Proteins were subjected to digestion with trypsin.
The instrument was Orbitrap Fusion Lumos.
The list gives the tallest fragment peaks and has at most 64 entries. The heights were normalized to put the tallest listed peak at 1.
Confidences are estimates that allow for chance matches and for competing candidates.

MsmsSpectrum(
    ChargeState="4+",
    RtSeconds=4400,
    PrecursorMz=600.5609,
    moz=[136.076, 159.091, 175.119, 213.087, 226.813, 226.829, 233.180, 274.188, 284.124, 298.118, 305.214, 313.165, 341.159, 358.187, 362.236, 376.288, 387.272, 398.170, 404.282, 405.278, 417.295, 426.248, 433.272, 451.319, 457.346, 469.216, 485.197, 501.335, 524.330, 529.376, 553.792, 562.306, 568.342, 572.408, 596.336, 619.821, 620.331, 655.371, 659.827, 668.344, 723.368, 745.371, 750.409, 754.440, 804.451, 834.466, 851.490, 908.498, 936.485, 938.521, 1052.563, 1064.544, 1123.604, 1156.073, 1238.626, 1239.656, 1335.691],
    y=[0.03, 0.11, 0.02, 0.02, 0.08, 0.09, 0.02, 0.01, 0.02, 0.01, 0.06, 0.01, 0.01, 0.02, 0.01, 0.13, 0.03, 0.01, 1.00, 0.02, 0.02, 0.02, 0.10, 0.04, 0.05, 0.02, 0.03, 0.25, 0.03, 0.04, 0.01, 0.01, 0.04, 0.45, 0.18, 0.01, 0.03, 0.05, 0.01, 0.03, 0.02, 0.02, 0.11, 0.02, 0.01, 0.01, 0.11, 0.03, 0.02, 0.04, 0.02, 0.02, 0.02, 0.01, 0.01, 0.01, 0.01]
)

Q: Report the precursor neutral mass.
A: The m/z less the proton mass (1.00728), all multiplied by 4, is 2398.214 Da.

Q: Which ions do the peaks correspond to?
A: y1+ +R = 175.119, y2+ +V = 274.188, y3+ +L = 387.272, y4+ +H = 524.330, y5+ +M = 655.371, y6+ +V = 754.440, y7+ +P = 851.490, y7++ = 426.248, y8+ +S = 938.521, y9+ +N = 1052.563, y10+ +A = 1123.604, y10++ = 562.306, y11+ +D = 1238.626, y11++ = 619.821, y12+ +P = 1335.691, y12++ = 668.344, b1+ +[+304.2071]-G = 362.236, b2+ +A = 433.272, b3+ +Y = 596.336, b5+ +PG = 750.409, b6+ +W = 936.485, b7+ +Q = 1064.544, y7-NH3+ = 834.466, y10-NH3++ = 553.792, y12-NH3++ = 659.827, y13-H2O++ = 723.368, a2+ = 405.278, a3+ = 568.342, a6+ = 908.498, int. PDA = 284.124, int. PGW = 341.159, int. PGWQ = 469.216, int. PDANS = 485.197, imm Y = 136.076, imm W = 159.091, whole tag = 305.214

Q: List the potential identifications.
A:
1. [+304.2071]-GAYPGWQPDANSPVMHLVR, 99%

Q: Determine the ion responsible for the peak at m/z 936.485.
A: The peak at m/z 936.485 is the ion b6+, which here means the first 6 residues (GAYPGW), charge 1+.

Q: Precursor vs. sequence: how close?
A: The m/z calculates to 600.5617, so the error is -1.3 ppm.

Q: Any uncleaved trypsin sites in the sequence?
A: No.

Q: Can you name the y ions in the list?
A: y1, y2, y3, y4, y5, y6, y7, y8, y9, y10, y11 and y12.